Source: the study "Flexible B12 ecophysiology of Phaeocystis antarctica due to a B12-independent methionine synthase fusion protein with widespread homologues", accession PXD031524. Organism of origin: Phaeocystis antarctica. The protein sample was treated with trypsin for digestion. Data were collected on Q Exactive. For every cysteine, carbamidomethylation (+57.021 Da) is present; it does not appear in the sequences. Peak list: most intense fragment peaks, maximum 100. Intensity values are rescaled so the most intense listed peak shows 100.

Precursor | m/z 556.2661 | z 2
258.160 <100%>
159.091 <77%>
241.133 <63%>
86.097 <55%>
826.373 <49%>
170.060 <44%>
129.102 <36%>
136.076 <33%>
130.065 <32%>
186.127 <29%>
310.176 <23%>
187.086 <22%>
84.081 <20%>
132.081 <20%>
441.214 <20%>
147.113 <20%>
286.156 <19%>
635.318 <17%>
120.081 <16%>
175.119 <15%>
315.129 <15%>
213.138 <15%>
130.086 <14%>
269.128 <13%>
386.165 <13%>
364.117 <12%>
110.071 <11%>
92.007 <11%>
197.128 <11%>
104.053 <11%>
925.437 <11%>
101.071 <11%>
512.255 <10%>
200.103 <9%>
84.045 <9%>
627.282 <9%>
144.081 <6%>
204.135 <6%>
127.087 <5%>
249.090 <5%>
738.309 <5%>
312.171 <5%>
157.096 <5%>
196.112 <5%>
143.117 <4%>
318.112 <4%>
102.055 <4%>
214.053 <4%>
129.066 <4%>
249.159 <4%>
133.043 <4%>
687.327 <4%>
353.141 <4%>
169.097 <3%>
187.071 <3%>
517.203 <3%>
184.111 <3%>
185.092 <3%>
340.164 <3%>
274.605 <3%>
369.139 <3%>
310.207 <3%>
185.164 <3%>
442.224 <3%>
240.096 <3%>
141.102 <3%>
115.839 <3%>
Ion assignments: 147.113 is y1 +K, 310.176 is y2 +Y, 441.214 is y3 +M, 512.255 is y4 +A, 627.282 is y5 +D, 826.373 is y7 +AQ, 925.437 is y8 +V, 286.156 is b2 +WV, 129.102 is y1-H2O, 130.086 is y1-NH3, 738.309 is y6-NH3, 258.160 is a2, 315.129 is int AQD, 318.112 is int DAM, 386.165 is int AQDA, 84.045 is imm. Q-NH3, 84.081 is imm. K-NH3, 101.071 is imm. Q, 104.053 is imm. M, 136.076 is imm. Y, 159.091 is imm. W
Proposed peptides:
1. WVAQDAMYK, 99%
Modified residues: none | Formula: C51H74N12O14S | Bond coverage: 7 of 8 | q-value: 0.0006 | Protein match: Ribosomal protein L15 (PANT1444_LOCUS1709, A0A7S0HAE4) | Position in protein: 120-128 | Measured neutral mass: 1110.518 Da | Order not shown by the fragments: A3-Q4